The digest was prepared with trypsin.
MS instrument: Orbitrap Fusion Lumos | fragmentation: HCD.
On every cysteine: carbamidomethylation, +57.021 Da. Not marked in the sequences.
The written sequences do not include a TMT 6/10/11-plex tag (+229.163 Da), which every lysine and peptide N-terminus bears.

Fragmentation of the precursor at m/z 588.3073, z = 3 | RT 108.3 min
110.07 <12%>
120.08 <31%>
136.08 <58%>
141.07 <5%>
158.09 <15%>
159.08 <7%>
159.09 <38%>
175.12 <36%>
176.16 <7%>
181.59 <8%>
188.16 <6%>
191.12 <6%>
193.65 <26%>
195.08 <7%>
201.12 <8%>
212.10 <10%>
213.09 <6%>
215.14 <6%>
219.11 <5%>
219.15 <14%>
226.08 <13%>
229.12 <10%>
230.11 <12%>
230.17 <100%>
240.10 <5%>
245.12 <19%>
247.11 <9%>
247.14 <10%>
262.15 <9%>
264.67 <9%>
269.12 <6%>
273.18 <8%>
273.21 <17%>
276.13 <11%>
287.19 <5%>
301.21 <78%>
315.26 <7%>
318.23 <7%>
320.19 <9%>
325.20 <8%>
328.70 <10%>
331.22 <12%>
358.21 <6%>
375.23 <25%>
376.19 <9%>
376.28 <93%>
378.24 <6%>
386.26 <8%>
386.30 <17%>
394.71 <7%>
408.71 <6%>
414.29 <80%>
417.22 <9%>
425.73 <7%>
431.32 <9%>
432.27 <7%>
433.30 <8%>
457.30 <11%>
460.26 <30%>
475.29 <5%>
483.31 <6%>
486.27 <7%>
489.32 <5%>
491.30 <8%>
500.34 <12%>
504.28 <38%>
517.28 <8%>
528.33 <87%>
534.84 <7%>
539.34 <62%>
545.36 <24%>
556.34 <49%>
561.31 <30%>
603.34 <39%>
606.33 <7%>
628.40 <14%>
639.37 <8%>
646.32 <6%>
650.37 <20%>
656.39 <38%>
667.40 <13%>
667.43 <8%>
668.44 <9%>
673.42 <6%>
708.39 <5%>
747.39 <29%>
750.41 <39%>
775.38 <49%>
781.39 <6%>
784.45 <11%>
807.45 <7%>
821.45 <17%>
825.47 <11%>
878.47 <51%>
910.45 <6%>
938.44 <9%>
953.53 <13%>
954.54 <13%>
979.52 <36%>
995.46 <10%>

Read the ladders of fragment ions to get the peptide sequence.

Precursor record: m/z 588.3073 | charge 3+ | neutral mass 1761.900 Da.

y series from the C-terminal end, starting value H2O + H+ (19.018):
y1 376.28: +357.26 = K(+229.16)
y2 539.34: +163.06 = Y
y3 667.40: +128.06 = Q
y5 825.47: +158.07 = a gap (could be A + S, or G + T, in either order)
MH+ - last y ion: 937.44 = an unresolved gap

b series (read from the N-terminus; start 1.007, a proton):
b1 331.22: +330.21 = T with the terminal +229.16
b2 460.26: +129.04 = E
b4 775.38: +315.12 = a gap (could be E + W, in either order)
b5 938.44: +163.06 = Y
b6 995.46: +57.02 = G

Given the precursor mass, the b ion at 995.46 and the y ion at 667.40 break bonds that are 101.05 apart: T

These singly charged ions give only part of the sequence: TE{315.12}YGTQYK.

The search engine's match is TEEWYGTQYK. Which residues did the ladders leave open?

315.12 = EW (calculated 315.122)
Total: 1761.898 Da calculated, 1761.900 Da from the precursor.

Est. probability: 0.99
What each peak is:
- 136.08: Y immonium
- 159.09: W immonium
- 230.17: intact tag
- 331.22: b1+
- 376.28: y1+
- 432.27: a2+
- 460.26: b2+
- 539.34: y2+
- 561.31: a3+
- 650.37: y3-NH3+
- 667.40: y3+
- 747.39: a4+
- 775.38: b4+
- 807.45: y5-H2O+
- 825.47: y5+
- 910.45: a5+
- 938.44: b5+
- 995.46: b6+
Likely also present: AINQQTGAFVEISR, 3+, precursor 588.33. Ions: y1+ 175.12, y2+ 262.15, y3+ 375.23, b2+ 414.29, y4+ 504.28, b3+ 528.33, y5+ 603.34, b4+ 656.39, y6+ 750.41, b5+ 784.45, y7+ 821.45, y8+ 878.47, y9+ 979.52